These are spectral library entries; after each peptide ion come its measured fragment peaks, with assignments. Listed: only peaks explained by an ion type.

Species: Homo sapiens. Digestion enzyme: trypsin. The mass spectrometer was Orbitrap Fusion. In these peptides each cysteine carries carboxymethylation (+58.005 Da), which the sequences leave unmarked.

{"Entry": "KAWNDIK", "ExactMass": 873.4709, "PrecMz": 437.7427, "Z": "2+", "mz_values": [129.1023, 130.0863, 147.1129, 159.0920, 183.1129, 200.1398, 242.1868, 260.1979, 357.2157, 375.2269, 386.2206, 416.1584, 472.2409, 483.2397, 487.1958, 489.2697, 500.2613, 597.2830, 598.2682, 615.2924, 675.3507, 728.3688, 746.3891], "intensity_values": [1.000, 0.342, 0.590, 0.232, 0.066, 0.047, 0.093, 0.468, 0.034, 0.068, 0.039, 0.145, 0.037, 0.070, 0.191, 0.103, 0.031, 0.038, 0.194, 0.284, 0.185, 0.047, 0.298], "ann": ["y1-H2O", "y1-NH3", "y1", "W immonium", "b2-NH3", "b2", "y2-H2O", "y2", "y3-H2O", "y3", "b3", "internal-WND", "y4-NH3", "b4-NH3", "internal-AWND", "y4", "b4", "b5-H2O", "b5-NH3", "b5", "y5", "b6", "y6"]}
Certainty: confident, 99%